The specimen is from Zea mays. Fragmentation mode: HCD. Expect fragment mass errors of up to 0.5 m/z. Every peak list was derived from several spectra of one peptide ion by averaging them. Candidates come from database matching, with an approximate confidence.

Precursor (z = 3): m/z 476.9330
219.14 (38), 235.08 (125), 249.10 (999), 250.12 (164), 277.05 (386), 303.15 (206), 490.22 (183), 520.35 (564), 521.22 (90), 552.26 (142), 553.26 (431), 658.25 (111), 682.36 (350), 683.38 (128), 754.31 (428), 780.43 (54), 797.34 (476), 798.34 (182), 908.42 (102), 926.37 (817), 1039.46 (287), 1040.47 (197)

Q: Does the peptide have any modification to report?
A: No.

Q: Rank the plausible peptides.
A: LLYLEDELHKR
Assignment confidence: 99%
Also possible: nothing close

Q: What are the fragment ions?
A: 303.15 y(2)+ | 553.26 y(4)+ | 277.05 y(4)++ | 682.36 y(5)+ | 797.34 y(6)+ | 926.37 y(7)+ | 1039.46 y(8)+ | 520.35 y(8)++ | 658.25 y(10)++ | 780.43 y(6)-NH3+ | 908.42 y(7)-H2O+ | 683.38 y(5)+ isotope | 798.34 y(6)+ isotope | 1040.47 y(8)+ isotope

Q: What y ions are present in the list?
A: y2, y4, y5, y6, y7, y8 and y10.